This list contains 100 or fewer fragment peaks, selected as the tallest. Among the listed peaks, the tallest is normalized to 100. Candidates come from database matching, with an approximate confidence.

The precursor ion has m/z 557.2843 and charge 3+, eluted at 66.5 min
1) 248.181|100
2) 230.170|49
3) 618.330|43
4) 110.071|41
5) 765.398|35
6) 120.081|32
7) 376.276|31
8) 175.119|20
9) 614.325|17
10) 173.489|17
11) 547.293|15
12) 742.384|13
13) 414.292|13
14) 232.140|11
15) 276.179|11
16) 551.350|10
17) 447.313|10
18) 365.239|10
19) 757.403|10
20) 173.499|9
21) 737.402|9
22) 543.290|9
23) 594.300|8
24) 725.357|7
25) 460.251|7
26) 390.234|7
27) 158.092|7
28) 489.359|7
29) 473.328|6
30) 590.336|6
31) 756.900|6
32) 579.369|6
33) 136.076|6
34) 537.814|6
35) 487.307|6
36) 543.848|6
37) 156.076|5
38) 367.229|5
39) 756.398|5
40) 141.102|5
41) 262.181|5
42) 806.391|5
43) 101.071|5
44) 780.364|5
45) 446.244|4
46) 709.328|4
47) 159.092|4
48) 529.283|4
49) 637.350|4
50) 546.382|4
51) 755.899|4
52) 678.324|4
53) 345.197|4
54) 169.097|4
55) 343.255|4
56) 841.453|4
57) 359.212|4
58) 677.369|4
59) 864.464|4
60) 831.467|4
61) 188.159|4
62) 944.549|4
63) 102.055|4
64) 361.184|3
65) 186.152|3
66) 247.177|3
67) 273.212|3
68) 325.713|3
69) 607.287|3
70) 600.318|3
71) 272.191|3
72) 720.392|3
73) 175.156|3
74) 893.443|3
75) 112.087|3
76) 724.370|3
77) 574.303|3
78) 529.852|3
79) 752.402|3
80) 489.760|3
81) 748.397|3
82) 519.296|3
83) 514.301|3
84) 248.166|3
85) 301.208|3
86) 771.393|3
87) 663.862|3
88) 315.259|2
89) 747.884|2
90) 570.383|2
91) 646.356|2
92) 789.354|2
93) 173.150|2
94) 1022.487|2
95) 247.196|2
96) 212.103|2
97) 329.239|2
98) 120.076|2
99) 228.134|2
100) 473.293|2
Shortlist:
- [TMT6plex]-ESTAFVQAM[Oxidation]VEGR (near certain, 99%)
Modified residues: a TMT 6/10/11-plex tag on the N-terminus and oxidation on M9; Elemental formula: C68[13C]4H117N18[15N]O24S; Monoisotopic mass: 1668.8344 Da; Mass error: -2.0 ppm; Share of listed intensity explained: 39%; Bond coverage: 12 of 12
Assigned peaks: 101.071: Imm-Q | 102.055: Imm-E | 112.087: Imm-R-NH3 | 120.081: Imm-F | 158.092: y1-NH3 | 175.119: y1 | 230.170: cleaved tag | 232.140: y2 | 359.212: b1 | 361.184: y3 | 446.244: b2 | 460.251: y4 | 519.296: a3 | 529.283: b3-H2O | 543.290: y5-CH4SO | 547.293: b3 | 590.336: a4 | 600.318: b4-H2O | 607.287: y5 | 614.325: y6-CH4SO | 618.330: b4 | 678.324: y6 | 737.402: a5 | 742.384: y7-CH4SO | 765.398: b5 | 789.354: y7-NH3 | 841.453: y8-CH4SO | 864.464: b6

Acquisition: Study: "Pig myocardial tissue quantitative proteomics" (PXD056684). Taxonomy: Sus scrofa domesticus. Experimental condition: strain: Large White; material: myocardial tissue. The digestion used trypsin. Fragment spectra were generated by HCD and measured on Orbitrap Fusion.